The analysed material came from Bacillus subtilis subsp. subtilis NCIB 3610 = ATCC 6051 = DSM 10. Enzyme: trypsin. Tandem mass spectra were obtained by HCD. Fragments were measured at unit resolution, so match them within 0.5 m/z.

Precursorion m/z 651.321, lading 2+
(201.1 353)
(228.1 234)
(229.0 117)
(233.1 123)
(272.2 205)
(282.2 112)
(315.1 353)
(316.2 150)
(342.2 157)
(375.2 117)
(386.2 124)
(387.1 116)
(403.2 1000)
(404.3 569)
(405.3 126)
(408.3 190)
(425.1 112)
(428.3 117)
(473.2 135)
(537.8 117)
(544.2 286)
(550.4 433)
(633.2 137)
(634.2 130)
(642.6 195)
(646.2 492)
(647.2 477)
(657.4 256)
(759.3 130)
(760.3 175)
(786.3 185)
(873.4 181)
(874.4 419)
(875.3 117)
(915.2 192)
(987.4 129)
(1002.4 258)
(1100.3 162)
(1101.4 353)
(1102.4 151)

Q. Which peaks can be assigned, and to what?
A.
* 473.2 = y4
* 544.2 = y5
* 657.4 = y6
* 786.3 = y7
* 1002.4 = y9
* 550.4 = y10(2+)
* 342.2 = y3-NH3
* 272.2 = a3

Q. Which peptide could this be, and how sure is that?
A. DSPSEELANAIR [99%]

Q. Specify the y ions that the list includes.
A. y4, y5, y6, y7, y9 and y10.